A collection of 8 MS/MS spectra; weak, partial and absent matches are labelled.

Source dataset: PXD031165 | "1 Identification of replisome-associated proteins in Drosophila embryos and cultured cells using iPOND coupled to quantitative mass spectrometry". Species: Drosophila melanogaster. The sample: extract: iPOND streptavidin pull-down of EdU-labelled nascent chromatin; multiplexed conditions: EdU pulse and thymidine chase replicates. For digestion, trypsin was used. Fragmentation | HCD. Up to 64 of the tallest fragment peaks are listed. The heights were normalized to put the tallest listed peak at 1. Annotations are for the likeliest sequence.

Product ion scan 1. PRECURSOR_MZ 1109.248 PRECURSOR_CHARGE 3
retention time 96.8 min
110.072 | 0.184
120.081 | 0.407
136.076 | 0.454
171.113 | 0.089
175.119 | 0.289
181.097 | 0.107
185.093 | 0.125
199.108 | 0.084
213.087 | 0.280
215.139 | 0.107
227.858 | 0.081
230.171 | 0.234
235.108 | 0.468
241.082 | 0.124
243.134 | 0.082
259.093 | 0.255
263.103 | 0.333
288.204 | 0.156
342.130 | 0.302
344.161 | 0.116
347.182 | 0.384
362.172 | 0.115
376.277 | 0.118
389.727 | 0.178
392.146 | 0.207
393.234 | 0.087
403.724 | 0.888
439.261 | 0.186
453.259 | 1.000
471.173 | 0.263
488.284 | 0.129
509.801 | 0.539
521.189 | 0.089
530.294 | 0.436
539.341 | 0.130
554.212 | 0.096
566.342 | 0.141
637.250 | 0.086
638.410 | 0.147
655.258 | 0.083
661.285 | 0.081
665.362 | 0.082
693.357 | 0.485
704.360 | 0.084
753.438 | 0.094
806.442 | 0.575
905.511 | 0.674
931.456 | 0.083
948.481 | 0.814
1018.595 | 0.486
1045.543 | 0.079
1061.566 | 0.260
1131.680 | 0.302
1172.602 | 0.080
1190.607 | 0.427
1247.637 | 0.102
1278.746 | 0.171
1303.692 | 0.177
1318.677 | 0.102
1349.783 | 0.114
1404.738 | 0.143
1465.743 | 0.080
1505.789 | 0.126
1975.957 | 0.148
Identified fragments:
y1	175.119
y2	288.204
y4	488.284
y6	704.360
y8	948.481
y9	1061.566
y10	1190.607
y11	1303.692
y12	1404.738
y13	1505.789
y17	1975.957
b1	393.234
b2	530.294
b3	693.357
b3++	347.182
b4	806.442
b4++	403.724
b5	905.511
b5++	453.259
b6	1018.595
b6++	509.801
b7	1131.680
b7++	566.342
b8	1278.746
b9	1349.783
y8-NH3	931.456
y10-H2O	1172.602
a3	665.362
int. PD-CO	185.093
int. PD	213.087
int. TI	215.139
int. FS	235.108
int. EE-H2O	241.082
int. IE	243.134
int. EE	259.093
int. PDE	342.130
int. PDEE	471.173
int. PFSEAE	661.285
immonium H	110.072
immonium F	120.081
immonium Y	136.076
tag ion	230.171
First choice: [TMT6plex]-YHYLVLLFAPDEETTIELPFSEAELR selected as M+1
How sure: confident

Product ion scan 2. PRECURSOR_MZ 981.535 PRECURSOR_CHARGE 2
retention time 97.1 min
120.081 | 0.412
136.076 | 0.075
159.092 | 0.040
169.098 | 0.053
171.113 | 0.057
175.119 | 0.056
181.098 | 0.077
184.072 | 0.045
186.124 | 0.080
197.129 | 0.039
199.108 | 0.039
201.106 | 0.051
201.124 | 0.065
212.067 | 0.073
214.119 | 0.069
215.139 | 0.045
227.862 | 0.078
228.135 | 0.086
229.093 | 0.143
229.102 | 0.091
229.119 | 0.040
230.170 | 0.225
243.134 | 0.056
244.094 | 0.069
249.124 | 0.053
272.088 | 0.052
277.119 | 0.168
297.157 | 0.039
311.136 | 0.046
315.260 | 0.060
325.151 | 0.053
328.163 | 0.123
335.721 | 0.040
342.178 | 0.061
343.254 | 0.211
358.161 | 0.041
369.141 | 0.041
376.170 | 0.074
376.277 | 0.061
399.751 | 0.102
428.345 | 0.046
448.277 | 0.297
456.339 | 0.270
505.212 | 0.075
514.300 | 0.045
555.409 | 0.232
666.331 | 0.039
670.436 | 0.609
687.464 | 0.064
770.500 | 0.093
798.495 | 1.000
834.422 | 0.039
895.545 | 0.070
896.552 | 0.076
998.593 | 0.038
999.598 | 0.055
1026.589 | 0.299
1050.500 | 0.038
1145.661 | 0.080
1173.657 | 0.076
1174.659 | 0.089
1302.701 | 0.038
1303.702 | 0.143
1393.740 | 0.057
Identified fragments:
b1	343.254
b2	456.339
b3	555.409
b4	670.436
b5	798.495
b6	895.545
b7	1026.589
b8	1173.657
b9	1302.701
y2-H2O	201.124
a1	315.260
a2	428.345
a5	770.500
a7	998.593
a8	1145.661
int. NV-CO	186.124
int. PM-CO	201.106
int. NV	214.119
int. EL-CO	215.139
int. LN	228.135
int. NN	229.093
int. PM	229.102
int. EL	243.134
int. DQ	244.094
int. FE-CO	249.124
int. FE	277.119
int. NNV	328.163
int. LNN	342.178
int. PMF	376.170
int. PMFE	505.212
immonium F	120.081
tag ion	230.170
b6 isotope	896.552
a7 isotope	999.598
b8 isotope	1174.659
b9 isotope	1303.702
First choice: [TMT6plex]-LIVDQPMFELNNVLS selected as M+1
How sure: confident

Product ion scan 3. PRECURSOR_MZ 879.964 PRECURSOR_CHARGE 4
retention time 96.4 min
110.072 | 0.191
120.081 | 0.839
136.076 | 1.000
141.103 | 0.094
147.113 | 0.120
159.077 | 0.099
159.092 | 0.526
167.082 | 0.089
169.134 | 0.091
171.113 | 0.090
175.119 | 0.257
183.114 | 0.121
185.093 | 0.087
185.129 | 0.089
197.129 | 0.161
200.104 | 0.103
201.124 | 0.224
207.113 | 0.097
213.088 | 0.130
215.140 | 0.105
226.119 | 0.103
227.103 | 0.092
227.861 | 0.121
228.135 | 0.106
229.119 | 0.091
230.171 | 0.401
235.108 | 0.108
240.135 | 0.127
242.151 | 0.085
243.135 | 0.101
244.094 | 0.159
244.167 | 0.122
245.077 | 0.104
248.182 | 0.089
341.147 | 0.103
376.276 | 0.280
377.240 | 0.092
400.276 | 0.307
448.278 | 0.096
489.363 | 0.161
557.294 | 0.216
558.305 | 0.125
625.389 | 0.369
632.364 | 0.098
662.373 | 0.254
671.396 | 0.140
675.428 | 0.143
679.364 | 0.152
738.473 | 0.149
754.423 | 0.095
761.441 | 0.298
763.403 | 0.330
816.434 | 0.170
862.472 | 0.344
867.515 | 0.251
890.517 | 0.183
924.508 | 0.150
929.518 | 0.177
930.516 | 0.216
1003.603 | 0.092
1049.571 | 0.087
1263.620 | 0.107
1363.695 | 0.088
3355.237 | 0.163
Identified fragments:
y1	376.276
y2	489.363
y4	675.428
y6	890.517
y7	1003.603
b1	377.240
b2	448.278
b4	632.364
b5	763.403
b6	862.472
immonium F	120.081
immonium Y	136.076
tag ion	230.171
First choice: [TMT6plex]-FAPSMVYTEDSVVDETSLAQLISQGELK[TMT6plex] selected as M+1
How sure: probable

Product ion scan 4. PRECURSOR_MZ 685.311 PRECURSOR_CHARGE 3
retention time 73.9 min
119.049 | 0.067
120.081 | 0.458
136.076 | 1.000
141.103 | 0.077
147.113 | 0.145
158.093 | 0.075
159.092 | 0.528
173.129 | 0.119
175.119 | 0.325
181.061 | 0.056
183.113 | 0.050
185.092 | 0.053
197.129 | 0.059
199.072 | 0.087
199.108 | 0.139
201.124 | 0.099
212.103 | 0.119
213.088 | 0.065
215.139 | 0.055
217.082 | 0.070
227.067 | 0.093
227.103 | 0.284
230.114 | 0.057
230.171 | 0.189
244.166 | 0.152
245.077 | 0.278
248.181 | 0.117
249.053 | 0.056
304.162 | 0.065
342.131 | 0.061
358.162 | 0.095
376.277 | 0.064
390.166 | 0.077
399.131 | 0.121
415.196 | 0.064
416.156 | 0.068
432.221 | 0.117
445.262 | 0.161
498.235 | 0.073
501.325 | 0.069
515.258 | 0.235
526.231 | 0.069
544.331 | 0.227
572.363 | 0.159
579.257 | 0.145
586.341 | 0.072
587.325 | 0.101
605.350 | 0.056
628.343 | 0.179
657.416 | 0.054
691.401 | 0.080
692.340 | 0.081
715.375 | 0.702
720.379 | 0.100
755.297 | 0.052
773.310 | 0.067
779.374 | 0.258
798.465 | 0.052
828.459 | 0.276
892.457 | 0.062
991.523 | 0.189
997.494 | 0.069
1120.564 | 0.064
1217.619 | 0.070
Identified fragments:
y1	175.119
y2	304.162
y3	432.221
y4	579.257
y5	692.340
y6	779.374
y7	892.457
b2	245.077
b3	358.162
b6	773.310
y1-NH3	158.093
y3-NH3	415.196
y4-CH4SO	515.258
y5-CH4SO	628.343
y6-CH4SO	715.375
y7-CH4SO	828.459
y8-CH4SO	991.523
y9-CH4SO	1120.564
y10-CH4SO	1217.619
b2-H2O	227.067
b4-H2O	526.231
b6-H2O	755.297
a2	217.082
int. DPE	342.131
int. PEY	390.166
int. WND	416.156
immonium Y	136.076
immonium W	159.092
First choice: EDLWNDPEYLSLM[Oxidation]QER
How sure: confident

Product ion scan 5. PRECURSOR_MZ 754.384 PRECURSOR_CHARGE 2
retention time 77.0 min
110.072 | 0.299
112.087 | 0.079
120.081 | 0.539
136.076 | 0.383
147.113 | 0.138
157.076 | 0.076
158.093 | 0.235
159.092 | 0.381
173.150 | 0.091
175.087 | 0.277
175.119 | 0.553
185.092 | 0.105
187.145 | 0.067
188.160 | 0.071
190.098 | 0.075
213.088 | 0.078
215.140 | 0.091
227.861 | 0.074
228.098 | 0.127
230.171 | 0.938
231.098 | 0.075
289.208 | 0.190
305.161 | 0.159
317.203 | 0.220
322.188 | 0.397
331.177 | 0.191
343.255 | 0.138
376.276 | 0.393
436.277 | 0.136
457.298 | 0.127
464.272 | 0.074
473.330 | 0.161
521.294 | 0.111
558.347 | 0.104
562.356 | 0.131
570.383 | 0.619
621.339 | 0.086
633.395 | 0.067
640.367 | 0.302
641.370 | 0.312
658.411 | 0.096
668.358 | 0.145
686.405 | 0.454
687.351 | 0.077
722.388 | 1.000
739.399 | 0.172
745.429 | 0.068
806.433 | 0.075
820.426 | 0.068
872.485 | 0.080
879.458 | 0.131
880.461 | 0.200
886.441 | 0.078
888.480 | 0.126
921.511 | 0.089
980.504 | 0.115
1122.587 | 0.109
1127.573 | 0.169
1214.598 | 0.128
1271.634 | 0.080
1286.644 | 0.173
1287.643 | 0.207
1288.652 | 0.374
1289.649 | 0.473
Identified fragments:
y1	175.119
y2	322.188
y5	621.339
b1	317.203
b2	464.272
b3	521.294
b4	668.358
b5	739.399
b6	886.441
y1-NH3	158.093
y2-NH3	305.161
b7-CH4SO	879.458
a1	289.208
a2	436.277
a4	640.367
immonium R-NH3	112.087
immonium F	120.081
tag ion	230.171
a4 isotope	641.370
b7-CH4SO isotope	880.461
First choice: [TMT6plex]-SFGFAM[Oxidation]GLEFR selected as M+1
How sure: confident

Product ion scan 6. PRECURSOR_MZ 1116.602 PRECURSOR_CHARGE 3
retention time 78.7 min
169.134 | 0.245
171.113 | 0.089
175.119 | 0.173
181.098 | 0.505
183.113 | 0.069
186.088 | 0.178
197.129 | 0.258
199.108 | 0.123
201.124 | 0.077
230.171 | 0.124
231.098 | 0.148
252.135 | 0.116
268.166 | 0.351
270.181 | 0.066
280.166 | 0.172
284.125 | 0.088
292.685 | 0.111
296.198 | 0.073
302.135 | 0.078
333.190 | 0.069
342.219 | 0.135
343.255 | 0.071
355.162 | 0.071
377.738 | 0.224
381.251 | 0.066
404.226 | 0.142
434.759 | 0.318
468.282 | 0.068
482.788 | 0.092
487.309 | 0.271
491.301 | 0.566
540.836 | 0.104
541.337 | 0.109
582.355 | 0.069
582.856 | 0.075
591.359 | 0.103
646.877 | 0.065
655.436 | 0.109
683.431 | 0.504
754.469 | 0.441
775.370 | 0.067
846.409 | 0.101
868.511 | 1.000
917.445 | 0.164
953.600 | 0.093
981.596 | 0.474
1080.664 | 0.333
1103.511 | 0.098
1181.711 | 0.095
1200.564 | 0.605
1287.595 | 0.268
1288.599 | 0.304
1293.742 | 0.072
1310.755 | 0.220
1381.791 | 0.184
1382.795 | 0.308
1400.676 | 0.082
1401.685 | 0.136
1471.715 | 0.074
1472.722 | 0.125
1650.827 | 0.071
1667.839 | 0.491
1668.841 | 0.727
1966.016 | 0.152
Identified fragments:
y1	175.119
y3	333.190
y4	404.226
y7	775.370
y8	846.409
y9	917.445
y11	1103.511
y12	1200.564
y13	1287.595
y14	1400.676
y15	1471.715
y17	1667.839
b1	343.255
b3	487.309
b5	683.431
b6	754.469
b7	868.511
b8	981.596
b9	1080.664
b10	1181.711
b11	1310.755
b12	1381.791
a5	655.436
a8	953.600
int. PV-CO	169.134
int. VA	171.113
int. PT-H2O	181.098
int. VT-H2O	183.113
int. AN	186.088
int. PV	197.129
int. PT	199.108
int. VT	201.124
int. TE	231.098
int. PVA	268.166
int. PGE	284.125
int. VPV	296.198
int. TEA	302.135
int. PGEA	355.162
int. PVAL	381.251
int. PVALS	468.282
tag ion	230.171
y13 isotope	1288.599
b12 isotope	1382.795
y14 isotope	1401.685
y15 isotope	1472.722
y17 isotope	1668.841
First choice: [TMT6plex]-LGSPVANLVTEAPTVPVALSPGEAANQEASAR selected as M+2
How sure: confident

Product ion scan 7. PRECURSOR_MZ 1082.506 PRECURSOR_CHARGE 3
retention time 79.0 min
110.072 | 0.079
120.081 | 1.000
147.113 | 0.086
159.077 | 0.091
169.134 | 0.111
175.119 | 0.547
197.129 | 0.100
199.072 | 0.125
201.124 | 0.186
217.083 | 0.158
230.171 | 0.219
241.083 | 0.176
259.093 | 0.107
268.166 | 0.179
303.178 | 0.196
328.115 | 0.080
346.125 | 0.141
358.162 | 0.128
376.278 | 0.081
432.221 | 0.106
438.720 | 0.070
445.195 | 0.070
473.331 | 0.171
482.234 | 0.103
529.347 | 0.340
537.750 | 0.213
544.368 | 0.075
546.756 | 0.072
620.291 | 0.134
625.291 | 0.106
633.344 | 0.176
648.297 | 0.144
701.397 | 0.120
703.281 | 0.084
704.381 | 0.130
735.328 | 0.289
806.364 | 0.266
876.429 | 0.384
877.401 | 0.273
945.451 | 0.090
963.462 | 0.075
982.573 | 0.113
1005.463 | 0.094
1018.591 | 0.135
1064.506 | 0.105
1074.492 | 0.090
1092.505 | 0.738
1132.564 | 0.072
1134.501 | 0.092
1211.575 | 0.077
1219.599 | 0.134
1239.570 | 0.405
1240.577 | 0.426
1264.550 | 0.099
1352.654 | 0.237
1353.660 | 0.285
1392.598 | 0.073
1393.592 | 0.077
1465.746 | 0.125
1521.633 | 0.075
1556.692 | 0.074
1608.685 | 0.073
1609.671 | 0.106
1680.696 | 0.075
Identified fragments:
y1	175.119
y2	303.178
y3	432.221
y5	648.297
y6	735.328
y7	806.364
y8	877.401
y9	1005.463
y10	1134.501
y12	1392.598
y13	1521.633
y14	1608.685
b4	633.344
b5	704.381
b7	876.429
b8	963.462
b9	1092.505
b10	1239.570
b11	1352.654
b12	1465.746
b8-H2O	945.451
b9-H2O	1074.492
a9	1064.506
a10	1211.575
int. AS	159.077
int. SE-H2O	199.072
int. SE	217.083
int. EE-H2O	241.083
int. EE	259.093
int. SEE-H2O	328.115
int. SEE	346.125
immonium F	120.081
tag ion	230.171
b10 isotope	1240.577
b11 isotope	1353.660
y12 isotope	1393.592
First choice: [TMT6plex]-TNSTAGDSEFIIVASEEEEQAASSEEQR selected as M+2
How sure: confident

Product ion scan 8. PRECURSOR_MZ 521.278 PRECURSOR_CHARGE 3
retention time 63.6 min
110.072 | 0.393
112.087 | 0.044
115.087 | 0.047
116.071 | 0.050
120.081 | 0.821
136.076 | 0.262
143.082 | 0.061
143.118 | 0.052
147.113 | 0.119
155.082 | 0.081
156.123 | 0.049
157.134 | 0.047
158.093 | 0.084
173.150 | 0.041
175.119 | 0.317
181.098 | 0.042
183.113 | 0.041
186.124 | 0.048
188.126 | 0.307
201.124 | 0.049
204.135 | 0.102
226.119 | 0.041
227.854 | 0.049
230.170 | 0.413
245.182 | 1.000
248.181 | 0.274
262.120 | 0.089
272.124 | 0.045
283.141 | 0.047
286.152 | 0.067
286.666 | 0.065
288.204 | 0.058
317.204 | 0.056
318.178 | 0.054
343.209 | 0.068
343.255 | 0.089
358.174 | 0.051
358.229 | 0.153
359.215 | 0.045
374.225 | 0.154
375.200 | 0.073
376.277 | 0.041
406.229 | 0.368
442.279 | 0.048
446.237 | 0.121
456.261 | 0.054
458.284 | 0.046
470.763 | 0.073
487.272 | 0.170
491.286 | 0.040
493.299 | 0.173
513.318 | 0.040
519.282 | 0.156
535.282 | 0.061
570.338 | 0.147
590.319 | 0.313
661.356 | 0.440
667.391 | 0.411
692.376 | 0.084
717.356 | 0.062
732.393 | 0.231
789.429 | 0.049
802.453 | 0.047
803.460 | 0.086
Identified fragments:
y1	175.119
y2	288.204
y5	692.376
y6	789.429
b1	358.229
b2	487.272
y1-NH3	158.093
immonium R-NH3	112.087
immonium F	120.081
tag ion	230.170
First choice: [TMT6plex]-QEPTSPFEQLR selected as M+1
How sure: possible